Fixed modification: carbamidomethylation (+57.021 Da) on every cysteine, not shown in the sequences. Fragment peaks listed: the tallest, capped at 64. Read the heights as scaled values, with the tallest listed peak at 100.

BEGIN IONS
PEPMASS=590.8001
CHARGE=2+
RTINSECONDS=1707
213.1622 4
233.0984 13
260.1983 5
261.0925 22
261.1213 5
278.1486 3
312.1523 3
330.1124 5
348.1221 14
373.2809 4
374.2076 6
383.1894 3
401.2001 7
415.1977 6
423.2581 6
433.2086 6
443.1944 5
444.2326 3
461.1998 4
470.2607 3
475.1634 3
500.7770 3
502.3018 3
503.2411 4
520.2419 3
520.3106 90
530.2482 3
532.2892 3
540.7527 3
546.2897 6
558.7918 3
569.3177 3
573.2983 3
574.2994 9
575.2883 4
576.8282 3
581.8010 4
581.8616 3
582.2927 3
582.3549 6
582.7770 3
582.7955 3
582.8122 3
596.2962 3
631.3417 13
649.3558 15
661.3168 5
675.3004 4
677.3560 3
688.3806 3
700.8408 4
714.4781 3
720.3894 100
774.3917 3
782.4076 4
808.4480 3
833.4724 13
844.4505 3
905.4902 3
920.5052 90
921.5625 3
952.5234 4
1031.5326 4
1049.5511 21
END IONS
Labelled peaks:
  260.1983 y2
  423.2581 y3
  520.3106 y4
  649.3558 y5
  720.3894 y6
  833.4724 y7
  920.5052 y8
  1049.5511 y9
  261.0925 b2
  348.1221 b3
  461.1998 b4
  502.3018 y4-H2O
  631.3417 y5-H2O
  1031.5326 y9-H2O
  330.1124 b3-H2O
  443.1944 b4-H2O
  233.0984 a2
  433.2086 a4
  581.8010 precursor-H2O^2
  582.2927 precursor-NH3^2
  261.1213 PY internal
  374.2076 PYI internal
  401.2001 ESIA internal
  582.7955 precursor-NH3^2 13C
Top hit: MESIAEPYIK, 99%
Chemical formula: C53H85N11O17S
Theoretical neutral mass: 1179.5846 Da
Cleavages seen: 8 of 9
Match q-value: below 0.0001
Protein match: Uridylate kinase (pyrH, A0A444W0N3)
Location: 104-113
Neutral mass: 1179.586 Da

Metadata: The sample was sourced from Flavobacterium sp. F52. Sample conditions: material: whole cells; medium: minimal A medium with glucose. Proteolytic enzyme: trypsin. Instrument | Orbitrap Fusion.